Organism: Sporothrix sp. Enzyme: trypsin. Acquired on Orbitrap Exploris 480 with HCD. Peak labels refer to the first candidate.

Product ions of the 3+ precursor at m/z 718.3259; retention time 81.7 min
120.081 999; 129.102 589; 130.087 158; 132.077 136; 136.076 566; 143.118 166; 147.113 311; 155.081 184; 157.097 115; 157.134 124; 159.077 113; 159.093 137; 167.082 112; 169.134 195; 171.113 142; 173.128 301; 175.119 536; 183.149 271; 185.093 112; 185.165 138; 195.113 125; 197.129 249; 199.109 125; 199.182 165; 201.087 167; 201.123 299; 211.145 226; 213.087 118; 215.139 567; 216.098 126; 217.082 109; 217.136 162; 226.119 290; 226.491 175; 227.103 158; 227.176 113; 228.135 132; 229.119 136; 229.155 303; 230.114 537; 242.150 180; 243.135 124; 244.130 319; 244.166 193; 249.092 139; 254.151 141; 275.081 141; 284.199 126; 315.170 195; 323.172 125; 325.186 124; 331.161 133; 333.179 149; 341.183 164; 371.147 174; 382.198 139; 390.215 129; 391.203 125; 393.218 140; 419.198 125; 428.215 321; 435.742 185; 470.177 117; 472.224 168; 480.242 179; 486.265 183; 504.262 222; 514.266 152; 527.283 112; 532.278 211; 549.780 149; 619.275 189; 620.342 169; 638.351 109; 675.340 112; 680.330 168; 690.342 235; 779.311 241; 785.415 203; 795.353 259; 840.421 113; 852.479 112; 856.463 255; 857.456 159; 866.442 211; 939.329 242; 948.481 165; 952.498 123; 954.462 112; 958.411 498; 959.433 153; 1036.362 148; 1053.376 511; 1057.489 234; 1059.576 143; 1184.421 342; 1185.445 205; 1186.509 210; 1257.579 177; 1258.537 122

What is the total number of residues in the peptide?
Number of residues: 20.

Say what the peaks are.
175.119 = y1, 185.093 = b2-CH4SO, 249.092 = b2, 390.215 = y4, 391.203 = a4, 419.198 = b4, 470.177 = y8++, 504.262 = y5, 514.266 = b5-H2O, 532.278 = b5, 619.275 = y6, 779.311 = y7, 785.415 = b8, 856.463 = b9, 939.329 = y8, 1036.362 = y9-NH3, 1053.376 = y9, 1184.421 = y10

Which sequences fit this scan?
M[Oxidation]TLGLPVGAIMNC[Carbamidomethyl]C[Carbamidomethyl]DNSGAR (confidence 99%)

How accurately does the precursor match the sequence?
From the calculated m/z, 718.3251, an error of +1.2 ppm follows.

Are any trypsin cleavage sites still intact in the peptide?
Missed sites: 0.